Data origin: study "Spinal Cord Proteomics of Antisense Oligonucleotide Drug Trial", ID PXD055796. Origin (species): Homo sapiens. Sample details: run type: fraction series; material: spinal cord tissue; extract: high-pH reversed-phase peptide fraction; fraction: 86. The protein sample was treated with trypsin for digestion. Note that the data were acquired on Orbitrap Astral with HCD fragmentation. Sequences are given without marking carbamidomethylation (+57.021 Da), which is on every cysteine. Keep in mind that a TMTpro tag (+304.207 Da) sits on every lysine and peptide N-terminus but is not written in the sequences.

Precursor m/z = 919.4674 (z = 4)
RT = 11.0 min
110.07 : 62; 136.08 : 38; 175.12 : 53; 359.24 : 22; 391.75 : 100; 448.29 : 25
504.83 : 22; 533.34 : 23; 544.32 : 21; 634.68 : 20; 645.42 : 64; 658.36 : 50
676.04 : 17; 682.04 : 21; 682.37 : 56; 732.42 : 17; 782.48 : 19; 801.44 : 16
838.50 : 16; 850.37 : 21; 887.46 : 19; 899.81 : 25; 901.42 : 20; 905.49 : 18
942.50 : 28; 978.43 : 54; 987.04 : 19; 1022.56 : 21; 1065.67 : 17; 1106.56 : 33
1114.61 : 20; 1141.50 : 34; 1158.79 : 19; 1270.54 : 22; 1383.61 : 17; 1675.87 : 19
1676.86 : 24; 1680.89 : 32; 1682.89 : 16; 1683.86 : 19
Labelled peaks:
- Imm-H, 110.07
- Imm-Y, 136.08
- y1, 175.12
- y3, 359.24
- b5 2+, 391.75
- b6 2+, 448.29
- b7 2+, 504.83
- b8 2+, 533.34
- b4, 645.42
- b5, 782.48
- y7, 850.37
- y9, 978.43
- b8, 1065.67
- y10, 1141.50
- y11, 1270.54
- y12, 1383.61
Best candidate: VLGAHILGPGAGEM(ox)VNEAALALEYGASCEDIAR
Estimated confidence: 0.90
Calculated mass: 3673.8405 Da
Cleavages seen: 12 of 32
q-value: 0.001
Source protein: Dihydrolipoyl dehydrogenase, mitochondrial (DLD, P09622)
Species: Homo sapiens
Observed mass: 3673.840 Da
Order taken from the database: V1-A4, P9-A21, G25-A26, S27-D30, I31-A32